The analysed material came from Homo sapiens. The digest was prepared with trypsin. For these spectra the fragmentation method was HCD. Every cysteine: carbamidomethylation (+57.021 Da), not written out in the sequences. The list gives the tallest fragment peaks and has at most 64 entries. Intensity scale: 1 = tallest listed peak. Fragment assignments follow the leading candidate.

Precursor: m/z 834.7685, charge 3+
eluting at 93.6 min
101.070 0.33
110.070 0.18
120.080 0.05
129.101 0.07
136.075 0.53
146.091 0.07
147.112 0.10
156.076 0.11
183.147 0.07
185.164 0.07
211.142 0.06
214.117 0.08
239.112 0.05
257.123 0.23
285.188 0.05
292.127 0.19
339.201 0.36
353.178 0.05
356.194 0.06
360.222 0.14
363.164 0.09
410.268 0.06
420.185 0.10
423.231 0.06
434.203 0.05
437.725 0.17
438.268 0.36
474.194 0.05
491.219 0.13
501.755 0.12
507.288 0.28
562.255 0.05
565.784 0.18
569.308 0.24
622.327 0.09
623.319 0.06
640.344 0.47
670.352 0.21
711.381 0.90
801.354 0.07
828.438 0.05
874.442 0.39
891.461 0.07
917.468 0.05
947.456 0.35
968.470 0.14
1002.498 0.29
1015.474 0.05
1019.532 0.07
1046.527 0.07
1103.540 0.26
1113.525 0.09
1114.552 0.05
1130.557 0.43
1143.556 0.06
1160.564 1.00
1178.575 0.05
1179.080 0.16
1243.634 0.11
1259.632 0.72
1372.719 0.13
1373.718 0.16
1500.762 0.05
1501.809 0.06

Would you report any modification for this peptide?
The answer is no.

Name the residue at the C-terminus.
Lysine, i.e. K.

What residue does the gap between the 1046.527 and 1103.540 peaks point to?
Peak-to-peak difference 57.013; matches glycine (G), residue mass 57.021.

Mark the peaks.
1160.564  y10
711.381  b7
1259.632  y11
136.075  imm. Y
640.344  b6
1130.557  b10
874.442  b8
438.268  b4
339.201  b3
947.456  y7
101.070  imm. Q
1002.498  b9
507.288  y4
1103.540  y9
569.308  b5
257.123  int QQ
670.352  y5
292.127  int YQ
1373.718  y12+i
360.222  y3
1372.719  y12
491.219  int AYQQ
1243.634  b11
420.185  int YQQ
147.112  y1
1113.525  b10-NH3
363.164  int AYQ
622.327  b6-H2O
214.117  int VN
1046.527  y8
183.147  a2
129.101  y1-H2O
623.319  b6-NH3
211.142  b2
434.203  int AAYQ
120.080  imm. F
1500.762  y13

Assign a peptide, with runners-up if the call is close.
PLQVMAAYQQIVGGVNYYFNVK
Posterior probability: 99%

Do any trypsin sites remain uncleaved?
None present.

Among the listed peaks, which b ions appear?
b2, b3, b4, b5, b6, b7, b8, b9, b10 and b11.